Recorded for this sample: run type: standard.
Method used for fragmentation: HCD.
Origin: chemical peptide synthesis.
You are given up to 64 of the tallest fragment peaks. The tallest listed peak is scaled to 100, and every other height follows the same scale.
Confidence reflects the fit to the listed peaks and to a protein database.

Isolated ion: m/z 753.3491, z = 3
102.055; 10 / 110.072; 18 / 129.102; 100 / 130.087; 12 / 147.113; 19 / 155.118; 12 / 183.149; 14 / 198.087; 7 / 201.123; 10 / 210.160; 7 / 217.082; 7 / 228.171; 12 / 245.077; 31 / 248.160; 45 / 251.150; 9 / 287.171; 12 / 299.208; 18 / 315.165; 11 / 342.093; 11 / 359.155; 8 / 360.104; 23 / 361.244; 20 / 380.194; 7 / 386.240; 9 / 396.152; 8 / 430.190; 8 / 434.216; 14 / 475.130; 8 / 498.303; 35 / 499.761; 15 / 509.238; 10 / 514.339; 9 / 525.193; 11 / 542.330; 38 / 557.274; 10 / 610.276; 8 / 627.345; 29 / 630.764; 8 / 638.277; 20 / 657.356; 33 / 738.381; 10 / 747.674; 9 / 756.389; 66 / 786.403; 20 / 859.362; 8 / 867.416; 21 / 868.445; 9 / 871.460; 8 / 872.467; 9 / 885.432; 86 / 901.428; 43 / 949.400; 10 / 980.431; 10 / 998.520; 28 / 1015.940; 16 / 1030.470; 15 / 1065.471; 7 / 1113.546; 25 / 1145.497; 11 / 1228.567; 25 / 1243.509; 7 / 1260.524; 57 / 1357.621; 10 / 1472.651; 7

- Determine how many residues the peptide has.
  20 residues.

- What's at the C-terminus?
  The residue is lysine (K).

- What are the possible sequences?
  1. KVASGVDEDEDDLEEEHITK - 0.99

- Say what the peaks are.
  102.055: imm(E); 110.072: imm(H); 129.102: y1-H2O; 130.087: y1-NH3; 147.113: y1; 210.160: b2-H2O; 217.082: internal-DE-CO; 228.171: b2; 245.077: internal-DE; 248.160: y2; 251.150: internal-HI; 299.208: b3; 315.165: internal-VASG; 342.093: internal-DED-H2O; 359.155: internal-SGVD; 360.104: internal-DED; 361.244: y3; 380.194: internal-EHI; 386.240: b4; 396.152: internal-EEH; 434.216: y7-H2O^2+; 475.130: internal-DEDD; 498.303: y4; 499.761: y8^2+; 509.238: internal-EEHI; 525.193: internal-EEEH; 542.330: b6; 557.274: y9^2+; 627.345: y5; 630.764: b12^2+; 657.356: b7; 738.381: y6-H2O; 747.674: precursor-NH3^3+; 756.389: y6; 786.403: b8; 867.416: y7-H2O; 885.432: y7; 901.428: b9; 949.400: b17^2+; 998.520: y8; 1015.940: y18^2+; 1030.470: b10; 1065.471: y19^2+; 1113.546: y9; 1145.497: b11; 1228.567: y10; 1260.524: b12; 1357.621: y11; 1472.651: y12

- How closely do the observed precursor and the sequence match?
  The calculated value is m/z 753.3484, and the resulting error is +0.9 ppm.